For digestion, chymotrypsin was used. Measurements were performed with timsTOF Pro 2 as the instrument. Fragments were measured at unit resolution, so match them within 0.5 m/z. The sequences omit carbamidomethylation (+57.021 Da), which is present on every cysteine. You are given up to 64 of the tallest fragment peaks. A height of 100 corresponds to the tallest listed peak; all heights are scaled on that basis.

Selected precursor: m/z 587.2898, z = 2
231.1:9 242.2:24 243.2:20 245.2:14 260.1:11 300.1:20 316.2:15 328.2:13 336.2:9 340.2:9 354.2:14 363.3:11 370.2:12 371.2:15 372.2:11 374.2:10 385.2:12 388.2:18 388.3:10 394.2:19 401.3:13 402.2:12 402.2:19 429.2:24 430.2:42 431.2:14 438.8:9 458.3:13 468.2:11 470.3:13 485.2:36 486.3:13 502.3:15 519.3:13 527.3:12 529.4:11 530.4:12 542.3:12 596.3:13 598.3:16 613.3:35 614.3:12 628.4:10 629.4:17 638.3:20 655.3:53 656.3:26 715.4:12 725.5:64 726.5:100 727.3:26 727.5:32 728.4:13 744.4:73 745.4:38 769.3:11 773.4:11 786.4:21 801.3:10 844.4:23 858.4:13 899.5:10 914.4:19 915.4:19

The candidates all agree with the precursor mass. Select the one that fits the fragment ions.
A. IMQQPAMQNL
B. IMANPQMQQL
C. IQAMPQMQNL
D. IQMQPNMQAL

Answer: B

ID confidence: very high
Identified fragments: y2-H2O (242.2); b2 (245.2); y2 (260.1); b3 (316.2); y3-H2O (370.2); y3-NH3 (371.2); y3 (388.2); a4 (402.2); b4 (430.2); b4 isotope (431.2); y4-NH3 (502.3); y4 (519.3); b5 (527.3); b6-NH3 (638.3); b6 (655.3); b6 isotope (656.3); y6 (744.4); y6 isotope (745.4); b7-NH3 (769.3); b7 (786.4); y7 (858.4); b8 (914.4)